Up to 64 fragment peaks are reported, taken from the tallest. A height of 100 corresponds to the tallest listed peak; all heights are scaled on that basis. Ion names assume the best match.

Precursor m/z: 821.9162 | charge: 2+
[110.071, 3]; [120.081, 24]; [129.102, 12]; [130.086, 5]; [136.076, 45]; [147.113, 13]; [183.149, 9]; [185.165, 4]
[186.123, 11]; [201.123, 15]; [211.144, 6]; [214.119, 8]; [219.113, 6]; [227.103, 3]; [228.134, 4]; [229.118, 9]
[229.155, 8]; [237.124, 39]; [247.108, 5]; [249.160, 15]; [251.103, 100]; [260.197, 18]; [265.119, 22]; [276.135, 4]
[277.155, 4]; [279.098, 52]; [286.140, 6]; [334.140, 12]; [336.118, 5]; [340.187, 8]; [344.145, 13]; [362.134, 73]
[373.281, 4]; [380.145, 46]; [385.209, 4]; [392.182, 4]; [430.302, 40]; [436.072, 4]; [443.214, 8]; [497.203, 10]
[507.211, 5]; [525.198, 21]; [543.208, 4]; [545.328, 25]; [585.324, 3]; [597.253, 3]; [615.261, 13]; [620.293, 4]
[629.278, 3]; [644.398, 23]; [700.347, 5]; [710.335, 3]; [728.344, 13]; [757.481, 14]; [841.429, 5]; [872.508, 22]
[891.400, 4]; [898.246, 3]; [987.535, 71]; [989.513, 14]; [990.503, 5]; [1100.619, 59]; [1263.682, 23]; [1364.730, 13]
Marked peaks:
- 147.113: y1 +K
- 260.197: y2 +L
- 373.281: y3 +I
- 430.302: y4 +G
- 545.328: y5 +D
- 644.398: y6 +V
- 757.481: y7 +I
- 872.508: y8 +D
- 987.535: y9 +D
- 1100.619: y10 +I
- 1263.682: y11 +Y
- 1364.730: y12 +T
- 279.098: b2 +DY
- 380.145: b3 +T
- 543.208: b4 +Y
- 129.102: y1-18
- 130.086: y1-17
- 362.134: b3-18
- 525.198: b4-18
- 251.103: a2
- 201.123: int(ID-28)
- 229.118: int(ID)
- 237.124: int(YT-28)
- 247.108: int(YT-18)
- 249.160: int(YI-28)
- 265.119: int(YT)
- 277.155: int(YI)
- 286.140: int(DGI)
- 344.145: int(IDD)
- 385.209: int(IVDG)
- 392.182: int(YID)
- 443.214: int(DDIV)
- 507.211: int(YIDD)
- 136.076: imm Y
Suggested sequence: DYTYIDDIVDGILK
Certainty: almost certain
Not ruled out: n/a
Mods: none
Elemental formula: C75H115N15O26
Precursor error: +2.5 ppm
Bonds covered: 12 of 13
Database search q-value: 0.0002
Protein: SDR family NAD(P)-dependent oxidoreductase (GQ588_09950, A0A857DKN3)
Position in protein: 224-237
Protein's organism: Dehalobacter restrictus
Measured neutral mass: 1641.818 Da
Order not fixed by the main ion series: D1-Y2

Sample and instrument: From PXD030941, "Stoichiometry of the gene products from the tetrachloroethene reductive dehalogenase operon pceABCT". Species sampled: Dehalobacter restrictus. The protein sample was treated with trypsin for digestion. How were the spectra acquired? On Orbitrap Exploris 480, using HCD.